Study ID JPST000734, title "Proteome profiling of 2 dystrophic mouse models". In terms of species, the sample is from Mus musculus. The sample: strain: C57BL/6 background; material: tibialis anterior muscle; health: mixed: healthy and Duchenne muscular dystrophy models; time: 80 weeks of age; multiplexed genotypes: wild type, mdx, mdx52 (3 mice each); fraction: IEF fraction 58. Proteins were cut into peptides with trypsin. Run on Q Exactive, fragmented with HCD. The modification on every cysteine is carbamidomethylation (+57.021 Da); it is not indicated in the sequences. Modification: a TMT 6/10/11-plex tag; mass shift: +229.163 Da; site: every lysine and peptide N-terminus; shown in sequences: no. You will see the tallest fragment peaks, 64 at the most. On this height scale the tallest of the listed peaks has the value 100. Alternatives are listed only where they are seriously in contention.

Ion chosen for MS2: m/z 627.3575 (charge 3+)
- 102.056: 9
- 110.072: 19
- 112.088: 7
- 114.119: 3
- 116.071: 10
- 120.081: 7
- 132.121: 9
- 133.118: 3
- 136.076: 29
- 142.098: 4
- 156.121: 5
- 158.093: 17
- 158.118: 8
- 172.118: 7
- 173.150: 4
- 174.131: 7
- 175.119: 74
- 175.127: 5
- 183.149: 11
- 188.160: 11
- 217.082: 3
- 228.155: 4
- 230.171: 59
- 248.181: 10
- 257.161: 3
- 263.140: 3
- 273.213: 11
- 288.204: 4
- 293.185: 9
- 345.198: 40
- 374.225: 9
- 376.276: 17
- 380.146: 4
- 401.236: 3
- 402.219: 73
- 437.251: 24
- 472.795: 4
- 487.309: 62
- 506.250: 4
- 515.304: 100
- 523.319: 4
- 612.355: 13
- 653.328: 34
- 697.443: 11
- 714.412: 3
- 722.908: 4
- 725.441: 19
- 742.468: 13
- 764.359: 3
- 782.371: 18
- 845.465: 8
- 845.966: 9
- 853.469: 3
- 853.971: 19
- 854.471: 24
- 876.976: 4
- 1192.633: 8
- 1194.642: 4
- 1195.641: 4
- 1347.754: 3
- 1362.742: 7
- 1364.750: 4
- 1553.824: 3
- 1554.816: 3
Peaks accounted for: {"102.056": "imm. E", "112.088": "imm. R-NH3", "136.076": "imm. Y", "158.093": "y1-NH3", "175.119": "y1", "217.082": "int. ES", "230.171": "intact tag", "257.161": "y2-NH3", "263.140": "int. YV", "345.198": "b1", "374.225": "a2", "380.146": "int. SEY", "402.219": "b2", "437.251": "y3", "487.309": "a3", "515.304": "b3", "653.328": "y5", "764.359": "y6-H2O", "782.371": "y6", "853.469": "b11²⁺", "1347.754": "y9-H2O"}
Ranking:
* DGLP(ox)LKESEYVR (uncertain, 55%)